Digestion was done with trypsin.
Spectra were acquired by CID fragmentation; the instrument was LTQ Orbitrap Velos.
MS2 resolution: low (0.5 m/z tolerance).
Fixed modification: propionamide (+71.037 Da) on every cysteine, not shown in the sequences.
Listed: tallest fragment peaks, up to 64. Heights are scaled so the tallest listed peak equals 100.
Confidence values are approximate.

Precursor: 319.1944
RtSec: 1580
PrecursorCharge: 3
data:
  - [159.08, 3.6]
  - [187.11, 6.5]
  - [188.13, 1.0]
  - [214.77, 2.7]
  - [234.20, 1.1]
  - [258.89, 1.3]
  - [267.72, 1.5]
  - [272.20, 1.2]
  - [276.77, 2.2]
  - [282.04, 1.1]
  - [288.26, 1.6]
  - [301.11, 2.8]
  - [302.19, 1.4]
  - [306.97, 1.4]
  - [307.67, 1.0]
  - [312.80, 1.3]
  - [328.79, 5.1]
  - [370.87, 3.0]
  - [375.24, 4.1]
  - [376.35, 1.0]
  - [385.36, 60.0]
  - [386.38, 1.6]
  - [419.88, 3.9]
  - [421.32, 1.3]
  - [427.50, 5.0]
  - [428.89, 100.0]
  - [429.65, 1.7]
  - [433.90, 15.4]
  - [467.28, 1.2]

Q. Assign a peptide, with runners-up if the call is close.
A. VSLLDRPR
Assignment confidence: 99%

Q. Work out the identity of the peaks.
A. 214.77: y3++ | 328.79: y5++ | 385.36: y6++ | 428.89: y7++ | 187.11: b2 | 419.88: y7-H2O++ | 159.08: a2